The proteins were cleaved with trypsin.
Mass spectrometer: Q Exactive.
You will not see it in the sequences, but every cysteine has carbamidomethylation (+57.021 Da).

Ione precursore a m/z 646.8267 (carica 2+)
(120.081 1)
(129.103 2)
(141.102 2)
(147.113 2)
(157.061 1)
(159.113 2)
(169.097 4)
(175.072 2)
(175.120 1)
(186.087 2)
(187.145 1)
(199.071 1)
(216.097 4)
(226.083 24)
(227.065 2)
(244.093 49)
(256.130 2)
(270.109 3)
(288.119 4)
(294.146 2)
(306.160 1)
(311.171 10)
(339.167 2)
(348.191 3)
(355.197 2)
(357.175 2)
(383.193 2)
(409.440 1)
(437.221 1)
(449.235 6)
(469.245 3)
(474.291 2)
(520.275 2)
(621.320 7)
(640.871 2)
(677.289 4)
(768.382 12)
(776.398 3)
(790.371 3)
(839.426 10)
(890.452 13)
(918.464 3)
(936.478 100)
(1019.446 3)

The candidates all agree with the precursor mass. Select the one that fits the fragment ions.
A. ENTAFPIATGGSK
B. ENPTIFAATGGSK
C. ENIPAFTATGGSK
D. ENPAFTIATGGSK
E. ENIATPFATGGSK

Which one? C, ENIPAFTATGGSK. b and y ions that find a matching peak: 5 for A, 5 for B, 10 for C, 5 for D and 7 for E.

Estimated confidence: 99%
Assigned peaks:
imm. F: 120.081
y1-H2O: 129.103
int. PA-CO: 141.102
y1: 147.113
int. PA: 169.097
a2: 216.097
b2-H2O: 226.083
b2-NH3: 227.065
b2: 244.093
b3-H2O: 339.167
y4: 348.191
b3: 357.175
y5: 449.235
y6: 520.275
y7: 621.320
y8: 768.382
y9: 839.426
y10-H2O: 918.464
y10: 936.478